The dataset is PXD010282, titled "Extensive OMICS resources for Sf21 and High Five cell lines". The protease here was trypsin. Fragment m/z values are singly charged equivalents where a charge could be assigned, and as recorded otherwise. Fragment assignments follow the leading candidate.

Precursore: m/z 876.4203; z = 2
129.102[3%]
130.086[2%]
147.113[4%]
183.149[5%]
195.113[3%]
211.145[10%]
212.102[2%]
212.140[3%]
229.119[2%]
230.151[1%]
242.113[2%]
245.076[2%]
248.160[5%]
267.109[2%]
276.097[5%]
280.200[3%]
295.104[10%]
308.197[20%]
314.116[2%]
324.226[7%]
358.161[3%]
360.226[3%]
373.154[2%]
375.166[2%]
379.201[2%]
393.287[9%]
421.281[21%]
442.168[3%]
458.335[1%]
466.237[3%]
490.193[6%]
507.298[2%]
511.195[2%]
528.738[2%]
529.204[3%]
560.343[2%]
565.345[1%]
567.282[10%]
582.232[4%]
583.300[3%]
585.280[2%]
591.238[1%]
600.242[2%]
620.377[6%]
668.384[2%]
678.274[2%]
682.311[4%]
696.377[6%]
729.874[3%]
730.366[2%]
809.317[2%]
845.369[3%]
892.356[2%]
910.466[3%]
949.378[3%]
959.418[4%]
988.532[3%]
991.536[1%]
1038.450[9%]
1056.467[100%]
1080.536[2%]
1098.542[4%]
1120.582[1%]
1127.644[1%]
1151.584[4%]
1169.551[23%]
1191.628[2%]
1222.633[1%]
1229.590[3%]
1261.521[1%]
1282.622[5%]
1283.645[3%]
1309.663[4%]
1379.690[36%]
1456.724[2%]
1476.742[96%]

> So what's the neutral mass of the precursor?
Neutral mass = 2 × (m/z − 1.00728) = 1750.826 Da.

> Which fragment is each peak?
y1 +K 147.113
y2 +T 248.160
y3 +M 379.201
y4 +S 466.237
y5 +T 567.282
y6 +D 682.311
y7 +Y 845.369
y8 +N 959.418
y9 +P 1056.467
y9²⁺ 528.738
y10 +I 1169.551
y10²⁺ 585.280
y12 +PI 1379.690
y13 +P 1476.742
b4 373.154
b7 +PII 696.377
y1-H2O 129.102
y1-NH3 130.086
y2-H2O 230.151
y9-H2O 1038.450
y13-H2O²⁺ 729.874
y13-NH3²⁺ 730.366
a7 668.384
internal-PI-CO 183.149
internal-PP 195.113
internal-PI 211.145
internal-PN 212.102
internal-PPI 308.197
internal-PII 324.226
internal-PNY 375.166
internal-PPII 421.281
internal-PNYD 490.193
internal-PNYDT 591.238
internal-PNYDTS 678.274

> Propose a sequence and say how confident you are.
#1 SGMPPIIPNYDTSMTK (prob. 99%)

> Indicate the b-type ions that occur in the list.
b4 and b7.

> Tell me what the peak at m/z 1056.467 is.
m/z: 1056.467 | Ion: y9 | Description: the last 9 residues (PNYDTSMTK), charge 1+